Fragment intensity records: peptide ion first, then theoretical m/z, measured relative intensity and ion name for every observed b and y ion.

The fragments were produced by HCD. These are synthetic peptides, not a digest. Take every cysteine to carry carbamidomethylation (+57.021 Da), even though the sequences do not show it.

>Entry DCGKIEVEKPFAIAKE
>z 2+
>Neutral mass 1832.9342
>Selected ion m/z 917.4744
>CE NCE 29
148.060 4 [y1];
276.065 53 [b2];
276.155 84 [y2];
333.086 33 [b3];
347.193 82 [y3];
460.277 24 [y4];
461.181 50 [b4];
531.314 21 [y5];
574.265 100 [b5];
687.840 13 [b12++];
703.308 62 [b6];
744.382 16 [b13++];
751.435 12 [y13++];
775.435 82 [y7];
779.946 46 [y14++];
802.376 48 [b7];
843.948 80 [b15++];
859.961 81 [y15++];
903.530 33 [y8];
931.419 40 [b8];
1032.572 40 [y9];
1059.514 33 [b9];
1131.641 43 [y10];
1156.567 4 [b10];
1260.683 66 [y11];
1303.635 10 [b11];
1373.767 43 [y12];
1487.756 11 [b13];
1558.793 4 [b14]

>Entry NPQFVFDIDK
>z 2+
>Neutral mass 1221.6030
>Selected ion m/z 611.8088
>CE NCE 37
147.113 54 [y1];
212.103 12 [b2];
262.140 98 [y2];
340.162 28 [b3];
375.224 58 [y3];
487.230 6 [b4];
490.251 50 [y4];
554.787 6 [y9++];
637.319 100 [y5];
733.367 1 [b6];
736.388 46 [y6];
883.456 81 [y7];
1011.515 10 [y8]

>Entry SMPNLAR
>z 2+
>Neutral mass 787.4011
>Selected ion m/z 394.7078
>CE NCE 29
175.119 8 [y1];
219.080 6 [b2];
246.156 4 [y2];
285.672 45 [y5++];
359.240 11 [y3];
473.283 30 [y4];
570.336 100 [y5]

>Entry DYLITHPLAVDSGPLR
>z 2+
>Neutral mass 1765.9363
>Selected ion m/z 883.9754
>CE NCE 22
175.119 5 [y1];
279.098 6 [b2];
392.182 32 [b3];
442.277 3 [y4];
505.266 17 [b4];
529.309 54 [y5];
581.322 20 [y11++];
606.313 16 [b5];
631.846 23 [y12++];
644.336 8 [y6];
688.388 22 [y13++];
743.372 52 [b6];
744.930 17 [y14++];
814.442 7 [y8];
826.462 35 [y15++];
927.526 4 [y9];
953.509 4 [b8];
1024.579 100 [y10];
1123.615 8 [b10];
1161.637 22 [y11];
1238.642 24 [b11];
1262.685 21 [y12]

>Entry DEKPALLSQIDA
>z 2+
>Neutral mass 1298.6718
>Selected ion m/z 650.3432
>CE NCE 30
205.082 93 [y2];
245.077 17 [b2];
318.166 34 [y3];
327.676 4 [b6++];
373.172 10 [b3];
384.219 31 [b7++];
427.735 19 [b8++];
446.225 6 [y4];
491.764 11 [b9++];
533.257 8 [y5];
541.262 13 [b5];
548.306 7 [b10++];
646.341 5 [y6];
654.346 88 [b6];
767.430 93 [b7];
854.462 25 [b8];
927.515 16 [y9];
982.520 100 [b9];
1055.609 5 [y10];
1095.604 19 [b10]

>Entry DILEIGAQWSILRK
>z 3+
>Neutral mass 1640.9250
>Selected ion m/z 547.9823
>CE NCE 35
147.113 9 [y1];
229.118 77 [b2];
303.214 15 [y2];
308.711 1 [y5++];
342.202 17 [b3];
401.750 4 [y6++];
416.298 18 [y3];
465.780 10 [y7++];
471.245 11 [b4];
501.298 14 [y8++];
529.382 14 [y4];
529.809 67 [y9++];
584.329 2 [b5];
586.351 100 [y10++];
616.414 55 [y5];
641.350 1 [b6];
650.872 52 [y11++];
707.414 76 [y12++];
712.388 1 [b7];
802.493 61 [y6];
930.552 28 [y7];
1001.589 11 [y8];
1058.611 46 [y9];
1171.695 14 [y10]

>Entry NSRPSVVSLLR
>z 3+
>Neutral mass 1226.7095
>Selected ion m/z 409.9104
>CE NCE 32
175.119 23 [y1];
202.082 1 [b2];
288.203 17 [y2];
358.183 7 [b3];
401.287 17 [y3];
488.319 100 [y4];
513.825 2 [y9++];
542.268 24 [b5];
557.341 15 [y10++];
587.388 29 [y5];
641.337 39 [b6];
686.456 1 [y6];
740.405 2 [b7];
870.541 3 [y8]